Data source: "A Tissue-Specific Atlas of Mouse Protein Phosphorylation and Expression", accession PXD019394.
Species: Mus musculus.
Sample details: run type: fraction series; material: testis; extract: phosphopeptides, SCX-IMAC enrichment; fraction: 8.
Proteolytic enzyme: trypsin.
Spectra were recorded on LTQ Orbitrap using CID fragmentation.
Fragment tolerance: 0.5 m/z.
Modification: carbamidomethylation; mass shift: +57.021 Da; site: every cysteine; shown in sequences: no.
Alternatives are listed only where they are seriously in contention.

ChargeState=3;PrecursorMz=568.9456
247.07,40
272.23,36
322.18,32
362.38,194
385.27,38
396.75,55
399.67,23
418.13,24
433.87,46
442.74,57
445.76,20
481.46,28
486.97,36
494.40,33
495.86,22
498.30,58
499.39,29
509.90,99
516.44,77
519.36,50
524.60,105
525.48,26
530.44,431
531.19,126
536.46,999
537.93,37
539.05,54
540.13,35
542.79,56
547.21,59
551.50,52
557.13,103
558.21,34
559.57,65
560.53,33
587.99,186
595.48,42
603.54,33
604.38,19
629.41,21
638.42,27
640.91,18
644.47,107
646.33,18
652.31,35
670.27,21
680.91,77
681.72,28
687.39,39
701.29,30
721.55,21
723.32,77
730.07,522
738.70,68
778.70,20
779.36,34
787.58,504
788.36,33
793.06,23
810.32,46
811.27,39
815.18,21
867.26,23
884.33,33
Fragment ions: 247.07 (b2), 272.23 (y2), 362.38 (y6 2+), 385.27 (y3), 418.13 (b4), 442.74 (b8-H3PO4 2+), 498.30 (y4), 509.90 (y8 2+), 536.46 (precursor-H3PO4 3+), 587.99 (y9 2+), 644.47 (y10 2+), 687.39 (b6), 723.32 (y6), 730.07 (y12 2+), 787.58 (y13 2+), 884.33 (b8-H3PO4)
Candidate: MDGNLRQS[+79.9663]PQLLPR
How sure: almost certain
Precursor error: -1.7 ppm
Intensity explained: 56%
Bonds covered: 9 of 13
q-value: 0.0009
Protein match: Metaxin (Mtx3, D3YTP3)
Taxon: Mus musculus
Precursor neutral mass: 1703.815 Da
Order taken from the database: G3-N4, Q7-S8, P9-Q10, P13-R14